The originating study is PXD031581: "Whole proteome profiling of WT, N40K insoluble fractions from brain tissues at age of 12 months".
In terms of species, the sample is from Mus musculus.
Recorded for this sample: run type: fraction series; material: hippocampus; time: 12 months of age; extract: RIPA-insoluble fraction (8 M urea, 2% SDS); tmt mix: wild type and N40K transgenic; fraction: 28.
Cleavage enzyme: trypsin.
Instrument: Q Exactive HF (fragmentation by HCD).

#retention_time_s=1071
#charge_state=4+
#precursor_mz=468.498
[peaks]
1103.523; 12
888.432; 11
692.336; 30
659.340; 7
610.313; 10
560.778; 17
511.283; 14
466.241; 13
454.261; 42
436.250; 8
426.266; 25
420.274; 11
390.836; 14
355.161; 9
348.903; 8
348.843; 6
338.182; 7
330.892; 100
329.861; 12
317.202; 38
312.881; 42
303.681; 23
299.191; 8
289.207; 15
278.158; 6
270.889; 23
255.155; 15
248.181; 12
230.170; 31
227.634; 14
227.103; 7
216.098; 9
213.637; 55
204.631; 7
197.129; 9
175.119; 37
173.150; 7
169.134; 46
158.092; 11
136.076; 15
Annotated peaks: 136.076 is immonium Y, 158.092 is y1-NH3, 175.119 is y1, 227.634 is b2^2, 230.170 is cleaved tag, 278.158 is b3^2, 289.207 is a1, 317.202 is b1, 338.182 is y2, 355.161 is PEQ internal, 426.266 is a2, 436.250 is b2-H2O, 454.261 is b2, 466.241 is y3, 560.778 is y9^2, 610.313 is y10^2, 692.336 is y5, 888.432 is y7-NH3, 1103.523 is y9-NH3
Top candidate: [+229.1629]-SHTPVSQGRPEQYR
Confidence: 0.99
Modified residues: a TMT 6/10/11-plex tag on the N-terminus | Explained intensity: 45% | Bond coverage: 9 of 13 | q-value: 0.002 | Protein match: Tubulointerstitial nephritis antigen-like (Tinagl1, Q99JR5) | Observed mass: 1869.963 Da | Cleavage: one end was not made by the enzyme | Order not fixed by the main ion series: S6-R9, P10-E11